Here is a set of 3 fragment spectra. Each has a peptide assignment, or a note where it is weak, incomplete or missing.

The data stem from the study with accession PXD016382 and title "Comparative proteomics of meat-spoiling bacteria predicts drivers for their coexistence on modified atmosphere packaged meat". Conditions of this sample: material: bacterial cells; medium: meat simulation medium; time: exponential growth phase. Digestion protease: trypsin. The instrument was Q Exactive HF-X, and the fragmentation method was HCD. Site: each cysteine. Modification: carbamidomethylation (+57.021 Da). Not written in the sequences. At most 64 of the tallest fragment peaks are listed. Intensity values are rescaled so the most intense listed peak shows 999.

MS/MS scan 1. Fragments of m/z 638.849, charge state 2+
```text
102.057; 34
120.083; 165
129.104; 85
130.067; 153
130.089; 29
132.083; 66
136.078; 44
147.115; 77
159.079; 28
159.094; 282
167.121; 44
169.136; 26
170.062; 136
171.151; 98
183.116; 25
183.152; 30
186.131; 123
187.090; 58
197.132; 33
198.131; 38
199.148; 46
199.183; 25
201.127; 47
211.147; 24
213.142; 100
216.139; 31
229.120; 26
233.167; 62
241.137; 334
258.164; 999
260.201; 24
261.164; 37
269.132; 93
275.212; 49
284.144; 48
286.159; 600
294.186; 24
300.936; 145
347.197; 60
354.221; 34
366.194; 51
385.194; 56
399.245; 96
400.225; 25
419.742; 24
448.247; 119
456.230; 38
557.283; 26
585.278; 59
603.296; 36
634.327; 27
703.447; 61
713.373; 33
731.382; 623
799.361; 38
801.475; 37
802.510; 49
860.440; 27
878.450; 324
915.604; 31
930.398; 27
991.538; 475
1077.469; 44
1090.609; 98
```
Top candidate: WVIFPWTAEK - 99%
Modifications: none
Specificity: one end was not made by the enzyme
Order taken from the database: A8-E9
Peak assignments:
```text
102.057; 34 imm(E)
120.083; 165 imm(F)
129.104; 85 y1-H2O
130.067; 153 unassigned
130.089; 29 y1-NH3
132.083; 66 unassigned
136.078; 44 unassigned
147.115; 77 y1
159.079; 28 unassigned
159.094; 282 imm(W)
167.121; 44 unassigned
169.136; 26 unassigned
170.062; 136 unassigned
171.151; 98 unassigned
183.116; 25 unassigned
183.152; 30 unassigned
186.131; 123 unassigned
187.090; 58 unassigned
197.132; 33 unassigned
198.131; 38 unassigned
199.148; 46 unassigned
199.183; 25 unassigned
201.127; 47 unassigned
211.147; 24 unassigned
213.142; 100 unassigned
216.139; 31 unassigned
229.120; 26 unassigned
233.167; 62 internal IF-CO
241.137; 334 unassigned
258.164; 999 a2
260.201; 24 unassigned
261.164; 37 internal IF
269.132; 93 unassigned
275.212; 49 unassigned
284.144; 48 internal PW
286.159; 600 b2
294.186; 24 unassigned
300.936; 145 unassigned
347.197; 60 y3
354.221; 34 unassigned
366.194; 51 y6++
385.194; 56 internal PWT
399.245; 96 b3
400.225; 25 unassigned
419.742; 24 unassigned
448.247; 119 y4
456.230; 38 internal PWTA
557.283; 26 unassigned
585.278; 59 internal PWTAE
603.296; 36 unassigned
634.327; 27 y5
703.447; 61 unassigned
713.373; 33 y6-H2O
731.382; 623 y6
799.361; 38 unassigned
801.475; 37 unassigned
802.510; 49 unassigned
860.440; 27 y7-H2O
878.450; 324 y7
915.604; 31 unassigned
930.398; 27 unassigned
991.538; 475 y8
1077.469; 44 unassigned
1090.609; 98 y9
```

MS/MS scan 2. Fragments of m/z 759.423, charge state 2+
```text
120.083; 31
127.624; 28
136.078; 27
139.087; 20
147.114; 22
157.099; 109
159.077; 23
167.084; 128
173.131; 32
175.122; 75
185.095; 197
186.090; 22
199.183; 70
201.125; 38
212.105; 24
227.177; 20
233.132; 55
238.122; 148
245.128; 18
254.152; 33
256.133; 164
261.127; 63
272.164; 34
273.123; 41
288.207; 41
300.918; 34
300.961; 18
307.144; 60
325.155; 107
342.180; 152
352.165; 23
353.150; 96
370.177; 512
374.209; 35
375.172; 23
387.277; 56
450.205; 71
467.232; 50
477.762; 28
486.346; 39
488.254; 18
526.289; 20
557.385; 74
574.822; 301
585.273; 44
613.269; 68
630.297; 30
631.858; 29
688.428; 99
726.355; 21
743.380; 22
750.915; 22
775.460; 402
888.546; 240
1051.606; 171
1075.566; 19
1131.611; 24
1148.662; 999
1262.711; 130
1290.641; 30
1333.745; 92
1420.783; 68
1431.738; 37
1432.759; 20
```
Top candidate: PSANPYLSMAVVLR - 99%
Modifications: none
Specificity: one end was not made by the enzyme
Order taken from the database: none
Peak assignments:
```text
120.083; 31 unassigned
127.624; 28 unassigned
136.078; 27 imm(Y)
139.087; 20 unassigned
147.114; 22 unassigned
157.099; 109 a2
159.077; 23 internal SA
167.084; 128 b2-H2O
173.131; 32 internal LS-CO
175.122; 75 y1
185.095; 197 b2
186.090; 22 internal AN
199.183; 70 unassigned
201.125; 38 internal LS
212.105; 24 internal NP
227.177; 20 unassigned
233.132; 55 internal PY-CO
238.122; 148 b3-H2O
245.128; 18 unassigned
254.152; 33 unassigned
256.133; 164 b3
261.127; 63 internal PY
272.164; 34 unassigned
273.123; 41 internal SAN
288.207; 41 y2
300.918; 34 unassigned
300.961; 18 unassigned
307.144; 60 unassigned
325.155; 107 unassigned
342.180; 152 a4
352.165; 23 b4-H2O
353.150; 96 b4-NH3
370.177; 512 b4
374.209; 35 unassigned
375.172; 23 internal NPY
387.277; 56 y3
450.205; 71 b5-NH3
467.232; 50 b5
477.762; 28 unassigned
486.346; 39 y4
488.254; 18 internal NPYL
526.289; 20 unassigned
557.385; 74 y5
574.822; 301 unassigned
585.273; 44 unassigned
613.269; 68 b6-NH3
630.297; 30 b6
631.858; 29 y11++
688.428; 99 y6
726.355; 21 b7-NH3
743.380; 22 b7
750.915; 22 parent-NH3++
775.460; 402 y7
888.546; 240 y8
1051.606; 171 y9
1075.566; 19 unassigned
1131.611; 24 unassigned
1148.662; 999 y10
1262.711; 130 y11
1290.641; 30 unassigned
1333.745; 92 y12
1420.783; 68 y13
1431.738; 37 unassigned
1432.759; 20 unassigned
```

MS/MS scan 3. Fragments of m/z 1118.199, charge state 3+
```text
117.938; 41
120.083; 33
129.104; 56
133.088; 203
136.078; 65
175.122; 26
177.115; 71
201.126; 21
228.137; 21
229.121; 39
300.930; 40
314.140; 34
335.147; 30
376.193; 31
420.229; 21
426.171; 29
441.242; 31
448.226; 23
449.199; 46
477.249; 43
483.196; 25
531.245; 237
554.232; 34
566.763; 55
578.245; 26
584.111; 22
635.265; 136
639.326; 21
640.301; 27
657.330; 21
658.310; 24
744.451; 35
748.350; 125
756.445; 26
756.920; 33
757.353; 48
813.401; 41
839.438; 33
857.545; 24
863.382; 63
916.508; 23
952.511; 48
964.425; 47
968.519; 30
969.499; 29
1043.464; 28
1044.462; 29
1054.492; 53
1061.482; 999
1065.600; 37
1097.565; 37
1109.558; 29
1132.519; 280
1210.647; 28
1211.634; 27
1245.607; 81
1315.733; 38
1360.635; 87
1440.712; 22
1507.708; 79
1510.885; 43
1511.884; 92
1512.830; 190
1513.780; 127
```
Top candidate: LDENGKPTLELN(deam)DNAGYFDLAPTDLGENCR - 80%; else LDENGKPTLELNDN(deam)AGYFDLAPTDLGENCR - 5%; else LDEN(deam)GKPTLELNDNAGYFDLAPTDLGENCR - 5%
The site of the modification is ambiguous.
Peak assignments (top candidate):
```text
117.938; 41 unassigned
120.083; 33 imm(F)
129.104; 56 unassigned
133.088; 203 unassigned
136.078; 65 imm(Y)
175.122; 26 y1
177.115; 71 unassigned
201.126; 21 a2
228.137; 21 unassigned
229.121; 39 b2
300.930; 40 unassigned
314.140; 34 internal PTD
335.147; 30 unassigned
376.193; 31 internal FDL
420.229; 21 unassigned
426.171; 29 internal YFD
441.242; 31 internal PTLE
448.226; 23 unassigned
449.199; 46 y3
477.249; 43 unassigned
483.196; 25 internal GYFD
531.245; 237 y9++
554.232; 34 unassigned
566.763; 55 y10++
578.245; 26 y4
584.111; 22 unassigned
635.265; 136 y5
639.326; 21 b6-H2O
640.301; 27 b6-NH3
657.330; 21 b6
658.310; 24 unassigned
744.451; 35 unassigned
748.350; 125 y6
756.445; 26 unassigned
756.920; 33 unassigned
757.353; 48 unassigned
813.401; 41 b15++
839.438; 33 unassigned
857.545; 24 unassigned
863.382; 63 y7
916.508; 23 unassigned
952.511; 48 unassigned
964.425; 47 y8
968.519; 30 b9
969.499; 29 unassigned
1043.464; 28 y9-H2O
1044.462; 29 y9-NH3
1054.492; 53 b19++
1061.482; 999 y9
1065.600; 37 unassigned
1097.565; 37 b10
1109.558; 29 unassigned
1132.519; 280 y10
1210.647; 28 b11
1211.634; 27 unassigned
1245.607; 81 y11
1315.733; 38 unassigned
1360.635; 87 y12
1440.712; 22 b13
1507.708; 79 y13
1510.885; 43 unassigned
1511.884; 92 unassigned
1512.830; 190 unassigned
1513.780; 127 unassigned
```